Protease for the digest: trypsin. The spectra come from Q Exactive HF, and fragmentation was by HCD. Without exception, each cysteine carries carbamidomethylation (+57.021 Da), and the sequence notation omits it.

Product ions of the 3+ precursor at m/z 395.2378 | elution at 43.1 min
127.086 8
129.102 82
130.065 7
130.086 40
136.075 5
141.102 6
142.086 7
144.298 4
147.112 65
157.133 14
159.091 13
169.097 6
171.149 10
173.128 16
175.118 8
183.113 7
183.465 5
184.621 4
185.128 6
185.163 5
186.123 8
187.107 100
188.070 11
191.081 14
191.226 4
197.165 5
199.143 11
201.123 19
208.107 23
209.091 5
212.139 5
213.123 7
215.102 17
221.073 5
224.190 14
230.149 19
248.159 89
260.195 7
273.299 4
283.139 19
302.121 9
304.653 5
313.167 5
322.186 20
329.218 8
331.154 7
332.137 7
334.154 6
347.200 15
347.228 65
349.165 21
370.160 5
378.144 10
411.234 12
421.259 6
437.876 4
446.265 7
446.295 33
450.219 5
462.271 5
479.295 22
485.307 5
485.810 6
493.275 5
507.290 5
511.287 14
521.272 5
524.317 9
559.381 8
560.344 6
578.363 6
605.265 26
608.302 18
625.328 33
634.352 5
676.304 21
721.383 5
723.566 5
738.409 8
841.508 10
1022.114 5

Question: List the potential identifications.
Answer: DVKPANLVVTK
Reliability: 0.99

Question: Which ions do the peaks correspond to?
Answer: 129.102 y1-H2O, 130.086 y1-NH3, 141.102 int PA-CO, 147.112 y1, 169.097 int PA, 171.149 int VV-CO, 173.128 int VT-CO, 183.113 int VT-H2O, 187.107 a2, 199.143 int VV, 201.123 int VT, 215.102 b2, 230.149 y2-H2O, 248.159 y2, 283.139 int PAN, 304.653 b6-NH3^2+, 313.167 b6^2+, 329.218 y3-H2O, 347.228 y3, 411.234 int KPAN, 421.259 y8^2+, 446.295 y4, 485.307 y9^2+, 485.810 y9^2+ isotope, 493.275 b5-H2O, 511.287 b5, 559.381 y5, 608.302 b6-NH3, 625.328 b6, 721.383 b7-NH3, 738.409 b7, 841.508 y8

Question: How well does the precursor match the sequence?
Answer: The calculated m/z comes out at 395.2397, for an error of -4.8 ppm.